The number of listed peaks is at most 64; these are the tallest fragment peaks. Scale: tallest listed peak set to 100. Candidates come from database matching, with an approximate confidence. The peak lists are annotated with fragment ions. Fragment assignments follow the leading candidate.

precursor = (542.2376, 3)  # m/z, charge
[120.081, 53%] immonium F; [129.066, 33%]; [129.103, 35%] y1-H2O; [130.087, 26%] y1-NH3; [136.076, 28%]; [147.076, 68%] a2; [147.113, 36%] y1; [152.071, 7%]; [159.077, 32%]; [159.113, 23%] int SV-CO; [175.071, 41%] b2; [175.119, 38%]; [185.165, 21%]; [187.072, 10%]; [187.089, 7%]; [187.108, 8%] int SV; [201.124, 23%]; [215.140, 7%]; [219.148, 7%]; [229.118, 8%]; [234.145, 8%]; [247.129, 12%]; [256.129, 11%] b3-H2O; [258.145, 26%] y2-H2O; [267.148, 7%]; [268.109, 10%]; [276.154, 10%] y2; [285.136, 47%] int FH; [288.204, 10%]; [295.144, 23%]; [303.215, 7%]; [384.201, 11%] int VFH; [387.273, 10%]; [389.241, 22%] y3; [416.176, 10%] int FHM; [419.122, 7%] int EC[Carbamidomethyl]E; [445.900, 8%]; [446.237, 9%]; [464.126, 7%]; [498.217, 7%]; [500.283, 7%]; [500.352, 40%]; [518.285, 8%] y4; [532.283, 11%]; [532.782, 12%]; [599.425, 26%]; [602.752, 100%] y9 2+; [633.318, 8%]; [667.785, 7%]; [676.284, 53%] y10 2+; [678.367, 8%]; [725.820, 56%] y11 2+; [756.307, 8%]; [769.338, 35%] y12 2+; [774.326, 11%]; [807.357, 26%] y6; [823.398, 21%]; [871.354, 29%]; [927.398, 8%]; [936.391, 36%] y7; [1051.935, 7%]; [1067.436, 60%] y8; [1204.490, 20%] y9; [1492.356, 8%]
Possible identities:
1. SSVFHMEC[Carbamidomethyl]EELEK | 99%
Modifications: carbamidomethylation on C8 | Chemical formula: C68H105N17O25S2 | Monoisotopic mass: 1623.6909 Da | Precursor error: +0.0 ppm | Explained intensity: 60% | Backbone bonds with an ion: 11 of 12 | Neutral mass: 1623.691 Da | Residues the ladder does not order: C8-E9

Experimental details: The specimen is from Homo sapiens. The experiment used HCD for fragmentation.